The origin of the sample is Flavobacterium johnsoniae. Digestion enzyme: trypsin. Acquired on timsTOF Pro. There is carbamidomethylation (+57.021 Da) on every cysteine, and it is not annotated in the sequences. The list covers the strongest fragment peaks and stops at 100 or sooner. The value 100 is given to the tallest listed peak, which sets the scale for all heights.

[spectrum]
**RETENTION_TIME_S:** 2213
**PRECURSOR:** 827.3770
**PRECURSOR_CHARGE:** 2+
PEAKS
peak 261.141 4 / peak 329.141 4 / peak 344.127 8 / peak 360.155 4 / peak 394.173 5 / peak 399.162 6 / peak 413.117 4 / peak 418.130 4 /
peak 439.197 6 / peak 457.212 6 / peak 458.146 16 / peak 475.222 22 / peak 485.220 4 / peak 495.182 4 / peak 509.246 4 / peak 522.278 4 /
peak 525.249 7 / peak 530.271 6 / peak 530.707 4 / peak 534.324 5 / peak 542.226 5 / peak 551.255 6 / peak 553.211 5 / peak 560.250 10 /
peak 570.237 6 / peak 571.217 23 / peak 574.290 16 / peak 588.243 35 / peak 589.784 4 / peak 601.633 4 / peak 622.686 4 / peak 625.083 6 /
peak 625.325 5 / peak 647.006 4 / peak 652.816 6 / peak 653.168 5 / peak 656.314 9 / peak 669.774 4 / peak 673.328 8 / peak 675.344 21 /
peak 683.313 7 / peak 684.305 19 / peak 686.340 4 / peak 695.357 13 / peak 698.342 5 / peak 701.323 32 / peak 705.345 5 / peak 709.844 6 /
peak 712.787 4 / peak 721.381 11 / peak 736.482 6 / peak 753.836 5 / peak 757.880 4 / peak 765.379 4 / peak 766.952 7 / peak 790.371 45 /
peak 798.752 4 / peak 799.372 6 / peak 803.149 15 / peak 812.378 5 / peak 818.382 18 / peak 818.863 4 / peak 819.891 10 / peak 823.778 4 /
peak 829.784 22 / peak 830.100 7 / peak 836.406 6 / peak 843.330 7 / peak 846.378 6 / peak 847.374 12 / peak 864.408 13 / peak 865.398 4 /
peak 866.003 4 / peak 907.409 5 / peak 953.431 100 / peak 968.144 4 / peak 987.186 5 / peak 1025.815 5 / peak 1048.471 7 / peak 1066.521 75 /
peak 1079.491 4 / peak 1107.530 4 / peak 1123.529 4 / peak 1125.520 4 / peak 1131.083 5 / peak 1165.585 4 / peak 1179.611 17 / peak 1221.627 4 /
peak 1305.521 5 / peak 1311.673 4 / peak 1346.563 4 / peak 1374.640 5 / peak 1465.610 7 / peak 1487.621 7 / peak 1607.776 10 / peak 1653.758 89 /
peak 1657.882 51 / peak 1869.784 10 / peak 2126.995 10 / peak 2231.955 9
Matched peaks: 475.222 -> y4, 574.290 -> y5 +V, 675.344 -> y6 +T, 790.371 -> y7 +D, 953.431 -> y8 +Y, 1066.521 -> y9 +L, 1179.611 -> y10 +L, 588.243 -> b6, 701.323 -> b7 +L, 864.408 -> b8 +Y, 457.212 -> y4-18, 525.249 -> y9-17(2+), 570.237 -> b6-18, 571.217 -> b6-17, 683.313 -> b7-18, 684.305 -> b7-17, 846.378 -> b8-18, 847.374 -> b8-17, 560.250 -> a6, 818.382 -> precursor-18(2+), 818.863 -> precursor-17(2+), 1653.758 -> precursor
Best hit: GNGDMLLYDTVNEGR (high)
Modified residues: none | Mass error: -4.2 ppm | Intensity explained: 53% | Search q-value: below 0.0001 | Neutral mass: 1652.739 Da | Residues the ladder does not order: G1-M5, N12-R15